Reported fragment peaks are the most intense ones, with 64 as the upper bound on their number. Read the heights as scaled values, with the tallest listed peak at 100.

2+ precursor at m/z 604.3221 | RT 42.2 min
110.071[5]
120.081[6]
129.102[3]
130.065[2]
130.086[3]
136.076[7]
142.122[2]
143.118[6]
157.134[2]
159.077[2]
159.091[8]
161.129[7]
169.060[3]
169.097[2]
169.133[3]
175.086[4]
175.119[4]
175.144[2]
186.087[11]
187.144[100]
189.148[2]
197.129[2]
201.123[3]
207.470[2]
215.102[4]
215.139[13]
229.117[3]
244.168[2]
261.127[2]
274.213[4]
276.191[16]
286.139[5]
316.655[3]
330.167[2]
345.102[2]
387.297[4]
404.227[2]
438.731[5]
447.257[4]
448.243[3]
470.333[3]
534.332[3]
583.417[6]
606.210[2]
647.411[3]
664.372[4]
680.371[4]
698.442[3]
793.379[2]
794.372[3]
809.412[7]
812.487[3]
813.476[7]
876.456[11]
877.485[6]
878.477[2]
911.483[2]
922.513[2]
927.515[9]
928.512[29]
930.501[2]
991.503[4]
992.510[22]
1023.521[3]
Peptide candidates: {"VDAIEYLTQR": 0.90}
Modifications: none
Formula: C53H86N14O18
Calculated monoisotopic mass: 1206.6245 Da
Error: +4.3 ppm
Bonds covered: 6 of 9
Order not shown by the fragments: V1-D2, Y6-L7, T8-Q9
Assignments: Imm-Y 136.076, y1 175.119, b2 215.102, b3 286.139, y3 404.227, y5 680.371, y6 809.412

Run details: For digestion, trypsin was used. For these measurements the instrument was Q Exactive and fragmentation was done by HCD.